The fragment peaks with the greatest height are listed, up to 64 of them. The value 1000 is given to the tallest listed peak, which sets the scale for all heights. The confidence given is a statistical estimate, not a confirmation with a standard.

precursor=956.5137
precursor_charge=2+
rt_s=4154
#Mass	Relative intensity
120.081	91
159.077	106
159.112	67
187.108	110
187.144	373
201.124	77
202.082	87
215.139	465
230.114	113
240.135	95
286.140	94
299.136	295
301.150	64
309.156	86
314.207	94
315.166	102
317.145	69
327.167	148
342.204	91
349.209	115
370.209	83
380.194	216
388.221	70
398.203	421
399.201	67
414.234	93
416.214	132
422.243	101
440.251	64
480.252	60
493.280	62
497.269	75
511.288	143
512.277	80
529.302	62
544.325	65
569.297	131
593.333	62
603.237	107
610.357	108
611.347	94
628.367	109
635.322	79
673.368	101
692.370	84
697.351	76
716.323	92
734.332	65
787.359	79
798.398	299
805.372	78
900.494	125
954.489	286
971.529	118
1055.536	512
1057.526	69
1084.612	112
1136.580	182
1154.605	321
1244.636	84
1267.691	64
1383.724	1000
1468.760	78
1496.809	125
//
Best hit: SAASVLPSDLANLEQAGLR
Certainty: 0.99
Elemental formula: C81H138N24O29 | Precursor error: +3.5 ppm | Share of listed intensity explained: 38% | Bond coverage: 10 of 18 | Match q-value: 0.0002 | Residues the ladder does not order: S1-A2, P7-D9, N12-L13, Q15-R19
Annotated peaks: b2 159.077; b3 230.114; b4-18 299.136; b4 317.145; internal QAGL 370.209; a5 388.221; b5-18 398.203; b5-18 iso1 399.201; b5 416.214; b6-18 511.288; b6 529.302; y5 544.325; y12-17(2+) 635.322; y6 673.368; y13(2+) 692.370; y8 900.494; y9-17 954.489; y9 971.529; y10 1084.612; y13 1383.724

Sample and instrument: Species: Mycobacterium tuberculosis TBR27. Sample conditions: material: inner membrane domain fraction; medium: Middlebrook 7H9 with OADC. Proteins were proteolysed with trypsin. Note that the instrument was Q Exactive.